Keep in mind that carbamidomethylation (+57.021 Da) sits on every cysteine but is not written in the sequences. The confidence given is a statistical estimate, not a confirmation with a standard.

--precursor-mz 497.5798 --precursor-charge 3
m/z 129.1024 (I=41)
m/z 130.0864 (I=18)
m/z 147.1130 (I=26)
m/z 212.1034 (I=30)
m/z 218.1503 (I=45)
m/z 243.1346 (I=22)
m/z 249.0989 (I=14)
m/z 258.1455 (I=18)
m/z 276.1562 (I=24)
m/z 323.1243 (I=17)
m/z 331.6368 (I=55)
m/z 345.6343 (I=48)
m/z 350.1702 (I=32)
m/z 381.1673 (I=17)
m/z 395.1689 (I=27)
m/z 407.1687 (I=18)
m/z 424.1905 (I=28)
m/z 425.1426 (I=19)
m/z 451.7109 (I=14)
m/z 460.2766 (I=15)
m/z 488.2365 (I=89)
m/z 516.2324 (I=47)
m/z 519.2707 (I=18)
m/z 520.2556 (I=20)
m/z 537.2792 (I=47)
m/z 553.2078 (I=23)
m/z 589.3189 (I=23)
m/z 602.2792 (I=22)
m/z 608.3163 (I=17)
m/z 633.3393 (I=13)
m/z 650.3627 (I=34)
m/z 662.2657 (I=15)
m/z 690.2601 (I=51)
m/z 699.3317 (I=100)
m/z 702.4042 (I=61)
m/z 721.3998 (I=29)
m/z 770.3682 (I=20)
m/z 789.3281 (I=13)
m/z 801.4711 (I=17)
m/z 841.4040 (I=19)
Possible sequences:
  DGHDQHVLELEAK (prob. 0.99)
PTMs: none
Monoisotopic mass: 1489.7161 Da
Mass error: +1.0 ppm
From protein: CAP-Gly domain-containing linker protein 1 (Clip1, Q922J3)
Residues the ladder does not order: D1-D4, L10-E11
Explained peaks: 147.11 is y1; 218.15 is y2; 460.28 is y4; 589.32 is y5; 702.40 is y6; 801.47 is y7; 425.14 is b4; 553.21 is b5; 690.26 is b6; 345.63 is b6 2+; 789.33 is b7; 395.17 is b7 2+; 451.71 is b8 2+; 516.23 is b9 2+; 129.10 is y1-H2O; 130.09 is y1-NH3; 662.27 is a6

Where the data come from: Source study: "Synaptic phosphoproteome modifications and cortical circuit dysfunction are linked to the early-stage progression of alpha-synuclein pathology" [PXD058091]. The sample derives from Mus musculus. The sample: strain: C57; material: sensorimotor cortex homogenate; treatment: alpha-synuclein preformed fibrils; time: 3 months post-injection; extract: phosphopeptide enrichment (PolyMAC). The peptides come from proteins digested with trypsin. Measured on Orbitrap Fusion Lumos (HCD).